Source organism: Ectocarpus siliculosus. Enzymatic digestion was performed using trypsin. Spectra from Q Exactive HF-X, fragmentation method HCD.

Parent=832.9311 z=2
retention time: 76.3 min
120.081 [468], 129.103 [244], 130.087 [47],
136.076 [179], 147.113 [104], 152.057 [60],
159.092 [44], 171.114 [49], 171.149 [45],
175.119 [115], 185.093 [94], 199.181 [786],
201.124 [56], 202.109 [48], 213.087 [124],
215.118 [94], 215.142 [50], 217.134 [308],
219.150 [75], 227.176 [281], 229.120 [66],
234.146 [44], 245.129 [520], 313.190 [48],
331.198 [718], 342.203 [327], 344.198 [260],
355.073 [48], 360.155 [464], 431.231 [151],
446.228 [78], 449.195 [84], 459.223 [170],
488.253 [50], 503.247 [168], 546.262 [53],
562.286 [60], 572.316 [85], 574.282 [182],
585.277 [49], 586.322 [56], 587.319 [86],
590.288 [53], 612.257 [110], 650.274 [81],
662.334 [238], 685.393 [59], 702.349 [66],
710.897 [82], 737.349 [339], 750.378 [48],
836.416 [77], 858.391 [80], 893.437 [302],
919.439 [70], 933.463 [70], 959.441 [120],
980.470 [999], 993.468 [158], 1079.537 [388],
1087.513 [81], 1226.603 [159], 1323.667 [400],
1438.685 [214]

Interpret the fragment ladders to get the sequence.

Neutral mass 1663.848 Da (precursor m/z 832.9311, 2+).

Stepping through the y ions from the C-terminus, beginning from water plus a proton (19.018):
y1 147.113: +128.095 = K
y2 234.146: +87.033 = S
y3 331.198: +97.052 = P
y4 446.228: +115.030 = D
y5 503.247: +57.019 = G
y6 574.282: +71.035 = A
y7 737.349: +163.067 = Y
y8 836.416: +99.067 = V
y9 893.437: +57.021 = G
y10 980.470: +87.033 = S
y11 1079.537: +99.067 = V
y12 1226.603: +147.066 = F
y13 1323.667: +97.064 = P
y14 1438.685: +115.018 = D
From the last y ion to the whole peptide (MH+): 226.17 = perhaps L/I + L/I

From a start of one proton (1.007), the b ions read from the N-terminal end:
b2 227.176: +226.169 = perhaps L/I + L/I
b3 342.203: +115.027 = D
b5 586.322: +244.119 = a gap that could be F + P, or L/I + M
b6 685.393: +99.071 = V

Sequence with mass gaps: [226.169]DPFVSGVYAGDPSK.

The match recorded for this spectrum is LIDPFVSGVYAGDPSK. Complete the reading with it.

Gap 226.169 -> LI (226.168)
The whole peptide comes to 1663.846 Da, against 1663.848 measured.

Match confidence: 0.99
Fragment assignments: [(120.081, "imm(F)"), (129.103, "y1-H2O"), (130.087, "y1-NH3"), (136.076, "imm(Y)"), (147.113, "y1"), (185.093, "internal PS"), (199.181, "a2"), (201.124, "internal ID-CO"), (213.087, "internal DP"), (217.134, "internal PF-CO"), (227.176, "b2"), (229.120, "internal ID"), (234.146, "y2"), (245.129, "internal PF"), (313.190, "y3-H2O"), (331.198, "y3"), (342.203, "b3"), (344.198, "internal PFV"), (360.155, "internal DPF"), (431.231, "internal PFVS"), (446.228, "y4"), (459.223, "internal DPFV"), (488.253, "internal PFVSG"), (503.247, "y5"), (574.282, "y6"), (586.322, "b5"), (587.319, "internal PFVSGV"), (662.334, "y13^2"), (685.393, "b6"), (737.349, "y7"), (836.416, "y8"), (893.437, "y9"), (980.470, "y10"), (1079.537, "y11"), (1226.603, "y12"), (1323.667, "y13"), (1438.685, "y14")]